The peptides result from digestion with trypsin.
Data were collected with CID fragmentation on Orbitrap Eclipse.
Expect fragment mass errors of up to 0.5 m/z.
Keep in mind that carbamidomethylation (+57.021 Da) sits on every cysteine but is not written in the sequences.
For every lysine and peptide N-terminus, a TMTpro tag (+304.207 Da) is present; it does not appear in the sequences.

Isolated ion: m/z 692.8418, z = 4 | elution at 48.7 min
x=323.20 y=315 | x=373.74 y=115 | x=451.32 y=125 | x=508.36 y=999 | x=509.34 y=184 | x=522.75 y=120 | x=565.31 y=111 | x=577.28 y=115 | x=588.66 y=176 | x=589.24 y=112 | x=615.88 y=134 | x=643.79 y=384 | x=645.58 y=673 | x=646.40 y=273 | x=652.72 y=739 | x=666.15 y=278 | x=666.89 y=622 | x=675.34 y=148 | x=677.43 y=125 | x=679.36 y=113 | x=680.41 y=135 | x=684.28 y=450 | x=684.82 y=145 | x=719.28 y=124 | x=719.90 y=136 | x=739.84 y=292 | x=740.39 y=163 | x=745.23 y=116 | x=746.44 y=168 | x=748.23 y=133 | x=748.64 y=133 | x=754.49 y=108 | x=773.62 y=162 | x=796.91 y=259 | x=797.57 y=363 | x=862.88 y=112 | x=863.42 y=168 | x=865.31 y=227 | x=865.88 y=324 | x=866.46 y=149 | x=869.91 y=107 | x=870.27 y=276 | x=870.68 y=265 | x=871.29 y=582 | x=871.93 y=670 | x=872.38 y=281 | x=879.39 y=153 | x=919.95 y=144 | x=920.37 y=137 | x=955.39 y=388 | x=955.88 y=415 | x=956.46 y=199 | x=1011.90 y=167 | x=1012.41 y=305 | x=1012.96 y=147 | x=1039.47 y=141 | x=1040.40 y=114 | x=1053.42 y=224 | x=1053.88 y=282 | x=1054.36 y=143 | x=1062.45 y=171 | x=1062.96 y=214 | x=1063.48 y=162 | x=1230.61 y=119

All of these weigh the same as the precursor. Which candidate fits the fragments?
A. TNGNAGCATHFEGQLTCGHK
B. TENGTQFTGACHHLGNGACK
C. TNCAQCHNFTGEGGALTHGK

C, namely TNCAQCHNFTGEGGALTHGK. Matched b and y fragment ions: 10 for A, 6 for B and 26 for C.

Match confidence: 99%
Peak annotations:
mz,ion
508.36,y2
645.58,y3
955.88,b15²⁺
865.88,y14²⁺
323.20,y3²⁺
1012.41,b16²⁺
739.84,y12²⁺
646.40,y3+i
796.91,y13²⁺
1062.96,b17²⁺
509.34,y2+i
746.44,y4
773.62,b19³⁺
879.39,b5
919.95,b14²⁺
1039.47,b6
680.41,b3
615.88,y10²⁺
451.32,y1
719.28,b9²⁺
1230.61,y10
373.74,y4²⁺
1040.40,b6+i
862.88,b12²⁺